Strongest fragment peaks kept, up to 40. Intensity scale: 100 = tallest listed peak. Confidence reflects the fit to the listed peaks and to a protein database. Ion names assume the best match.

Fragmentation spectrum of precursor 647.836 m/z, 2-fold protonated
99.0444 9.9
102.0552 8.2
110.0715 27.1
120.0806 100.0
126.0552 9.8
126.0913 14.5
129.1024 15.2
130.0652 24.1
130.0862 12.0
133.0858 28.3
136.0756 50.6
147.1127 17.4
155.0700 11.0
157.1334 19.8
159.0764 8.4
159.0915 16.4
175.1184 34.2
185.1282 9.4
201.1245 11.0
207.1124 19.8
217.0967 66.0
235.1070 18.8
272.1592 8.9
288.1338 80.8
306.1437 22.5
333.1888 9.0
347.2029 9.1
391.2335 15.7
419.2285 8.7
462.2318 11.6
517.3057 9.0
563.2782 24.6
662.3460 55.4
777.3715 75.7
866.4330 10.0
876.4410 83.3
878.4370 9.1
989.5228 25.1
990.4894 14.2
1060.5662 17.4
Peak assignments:
mz,ion
102.06,Imm-E
120.08,Imm-F
157.13,internal-AI-CO
159.08,internal-SA
175.12,y1
185.13,internal-AI
201.12,internal-VT
207.11,a2
217.10,b2-H2O
235.11,b2
272.16,internal-SAI
288.13,b3-H2O
306.14,b3
391.23,a4
419.23,b4
462.23,y4
563.28,y5
662.35,y6
777.37,y7
876.44,y8
989.52,y9
1060.57,y10
Candidates, best first:
1. FSAIVDVTGTER	99%
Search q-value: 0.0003
Species: Drosophila melanogaster
Neutral mass: 1293.657 Da
Order not fixed by the main ion series: F1-S2, G9-E11

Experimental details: organism=Drosophila melanogaster. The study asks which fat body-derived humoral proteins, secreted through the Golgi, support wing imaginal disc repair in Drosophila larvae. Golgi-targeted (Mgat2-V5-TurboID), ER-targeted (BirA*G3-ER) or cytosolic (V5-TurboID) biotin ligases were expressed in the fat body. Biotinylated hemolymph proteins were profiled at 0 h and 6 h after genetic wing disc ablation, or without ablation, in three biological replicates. The sample was digested using trypsin. Peptides were fragmented with HCD and the spectra were recorded on Q Exactive.